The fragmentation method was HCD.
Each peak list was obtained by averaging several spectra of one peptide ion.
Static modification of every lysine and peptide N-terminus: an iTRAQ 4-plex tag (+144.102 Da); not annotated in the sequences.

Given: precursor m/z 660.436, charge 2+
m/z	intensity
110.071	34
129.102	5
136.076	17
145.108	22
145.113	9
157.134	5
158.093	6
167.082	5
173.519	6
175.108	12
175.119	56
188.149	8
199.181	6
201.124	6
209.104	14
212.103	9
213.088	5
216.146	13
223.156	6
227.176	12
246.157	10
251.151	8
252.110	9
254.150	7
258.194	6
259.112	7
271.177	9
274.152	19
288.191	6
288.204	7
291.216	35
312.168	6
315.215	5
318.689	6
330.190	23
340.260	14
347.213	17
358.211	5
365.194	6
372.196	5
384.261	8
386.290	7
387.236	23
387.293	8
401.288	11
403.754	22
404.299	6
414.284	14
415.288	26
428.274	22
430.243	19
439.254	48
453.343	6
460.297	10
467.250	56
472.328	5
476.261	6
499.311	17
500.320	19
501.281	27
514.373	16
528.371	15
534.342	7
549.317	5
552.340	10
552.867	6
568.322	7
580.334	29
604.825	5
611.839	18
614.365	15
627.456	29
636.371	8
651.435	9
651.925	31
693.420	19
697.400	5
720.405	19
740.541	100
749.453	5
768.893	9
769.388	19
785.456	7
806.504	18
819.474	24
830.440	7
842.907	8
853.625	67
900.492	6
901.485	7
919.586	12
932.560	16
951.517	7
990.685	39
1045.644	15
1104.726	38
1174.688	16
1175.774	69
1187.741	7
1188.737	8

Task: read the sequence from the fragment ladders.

Since the precursor at m/z 660.436 has charge 2+, its neutral mass is 1318.857 Da.

y ladder (C-terminus first), start = water + proton (19.018):
y1 175.119: +156.101 = R
y2 288.204: +113.085 = L/I
y3 401.288: +113.084 = L/I
y4 514.373: +113.085 = L/I
y5 627.456: +113.083 = L/I
y6 740.541: +113.085 = L/I
y7 853.625: +113.084 = L/I
y8 990.685: +137.060 = H
y9 1104.726: +114.041 = N
From the end of the y ladder to the whole peptide (MH+): 215.14 = A with the terminal +144.10

The b series is read from the N-terminus and starts from a proton (1.007):
b1 216.146: +215.139 = A with the terminal +144.10
b2 330.190: +114.044 = N
b3 467.250: +137.060 = H
b4 580.334: +113.084 = L/I
b5 693.420: +113.086 = L/I
b6 806.504: +113.084 = L/I
b7 919.586: +113.082 = L/I
From the last b ion to the whole peptide (MH+, less water): 382.27 = a gap (residues unknown)

The matched peptide reads ANHILLLLLR and has a calculated mass of 1318.857 Da. The ladders do not distinguish L from I.

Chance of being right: 0.99
Peak assignments: 175.119 y1+; 288.204 y2+; 401.288 y3+; 514.373 y4+; 627.456 y5+; 740.541 y6+; 853.625 y7+; 990.685 y8+; 1104.726 y9+; 552.867 y9++; 216.146 b1+; 330.190 b2+; 467.250 b3+; 580.334 b4+; 693.420 b5+; 347.213 b5++; 806.504 b6+; 403.754 b6++; 919.586 b7+; 460.297 b7++; 158.093 y1-NH3+; 271.177 y2-NH3+; 384.261 y3-NH3+; 439.254 a3+; 552.340 a4+; 651.435 precursor-H2O++; 651.925 precursor-NH3++; 199.181 internal IL-CO; 223.156 internal HI-CO; 227.176 internal IL; 251.151 internal HI; 252.110 internal NH; 340.260 internal ILL; 365.194 internal NHI; 453.343 internal ILLL; 110.071 imm H; 145.108 whole tag